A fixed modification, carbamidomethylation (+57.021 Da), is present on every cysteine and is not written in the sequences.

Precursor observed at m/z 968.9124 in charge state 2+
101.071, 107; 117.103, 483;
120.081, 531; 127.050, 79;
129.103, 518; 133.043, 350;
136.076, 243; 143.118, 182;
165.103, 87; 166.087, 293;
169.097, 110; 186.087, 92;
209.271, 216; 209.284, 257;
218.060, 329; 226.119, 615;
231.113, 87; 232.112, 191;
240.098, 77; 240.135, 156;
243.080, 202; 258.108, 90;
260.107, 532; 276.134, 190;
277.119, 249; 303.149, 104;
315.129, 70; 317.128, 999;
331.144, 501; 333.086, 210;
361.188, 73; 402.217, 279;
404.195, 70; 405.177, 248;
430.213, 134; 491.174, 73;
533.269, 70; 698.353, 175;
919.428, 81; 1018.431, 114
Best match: VCGLCGDYNAEKFQEF (probable)
PTMs: only the fixed ones; Calculated monoisotopic mass: 1935.8131 Da; Mass error: -1.5 ppm; Matched intensity: 56%; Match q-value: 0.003; Observed mass: 1935.810 Da; Order taken from the database: V1-C2, C5-E11, K12-E15
Peaks accounted for: 101.07 immonium Q | 120.08 immonium F | 133.04 immonium C(cam) | 136.08 immonium Y | 166.09 y(1) | 232.11 a(2) | 260.11 b(2) | 277.12 y(2)-H2O | 315.13 int(NAE) | 317.13 b(3) | 331.14 int(CGL) | 333.09 int(CGD) | 402.22 a(4) | 405.18 y(3)-H2O | 430.21 b(4) | 491.17 int(CGLC) | 533.27 int(EKFQ) | 698.35 y(5)

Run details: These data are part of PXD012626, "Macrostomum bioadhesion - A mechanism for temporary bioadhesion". Taxonomy: Macrostomum lignano. The sample: strain: DV1. The proteins were cleaved with trypsin. Acquisition: HCD on Q Exactive.